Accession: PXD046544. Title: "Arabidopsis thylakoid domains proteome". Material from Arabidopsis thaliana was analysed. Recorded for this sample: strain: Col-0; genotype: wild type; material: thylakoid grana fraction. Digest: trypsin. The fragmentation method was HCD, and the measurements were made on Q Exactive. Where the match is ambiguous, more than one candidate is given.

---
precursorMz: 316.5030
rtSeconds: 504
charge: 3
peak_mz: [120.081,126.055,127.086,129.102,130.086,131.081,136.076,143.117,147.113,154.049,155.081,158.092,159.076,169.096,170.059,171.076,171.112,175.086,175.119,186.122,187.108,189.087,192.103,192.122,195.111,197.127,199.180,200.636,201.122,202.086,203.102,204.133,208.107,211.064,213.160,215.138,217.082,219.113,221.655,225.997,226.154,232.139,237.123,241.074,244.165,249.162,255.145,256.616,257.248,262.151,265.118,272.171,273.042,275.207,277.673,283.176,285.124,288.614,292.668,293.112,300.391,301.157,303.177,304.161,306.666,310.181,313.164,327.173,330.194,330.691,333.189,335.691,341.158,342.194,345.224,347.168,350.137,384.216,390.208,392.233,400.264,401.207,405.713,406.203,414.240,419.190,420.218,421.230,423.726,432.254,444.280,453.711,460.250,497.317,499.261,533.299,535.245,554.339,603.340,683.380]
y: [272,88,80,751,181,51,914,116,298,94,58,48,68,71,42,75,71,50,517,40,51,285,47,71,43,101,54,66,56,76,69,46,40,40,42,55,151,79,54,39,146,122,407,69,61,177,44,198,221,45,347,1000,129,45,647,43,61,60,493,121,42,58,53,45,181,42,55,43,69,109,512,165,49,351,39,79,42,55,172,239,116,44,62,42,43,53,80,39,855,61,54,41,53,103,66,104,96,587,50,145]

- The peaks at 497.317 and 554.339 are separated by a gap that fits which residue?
  Measured gap 57.022 versus residue mass 57.021: a match to glycine (G).

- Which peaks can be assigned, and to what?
    175.119 y1
  272.171 y2
  400.264 y3
  200.636 y3 2+
  497.317 y4
  249.162 y4 2+
  554.339 y5
  277.673 y5 2+
  683.380 y6
  342.194 y6 2+
  423.726 y7 2+
  265.118 b2
  158.092 y1-NH3
  255.145 y2-NH3
  192.122 y3-NH3 2+
  333.189 y6-H2O 2+
  237.123 a2
  127.086 internal-GP-CO
  155.081 internal-GP
  226.154 internal-PK
  283.176 internal-GPK
  293.112 internal-YE
  136.076 Y immonium

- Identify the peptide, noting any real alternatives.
  1. TYEGPKPR 0.99

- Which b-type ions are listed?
  b2.

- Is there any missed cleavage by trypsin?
  No missed sites.

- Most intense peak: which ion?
  The ion at m/z 272.171 is y2, corresponding to the last 2 residues (PR), charge 1+.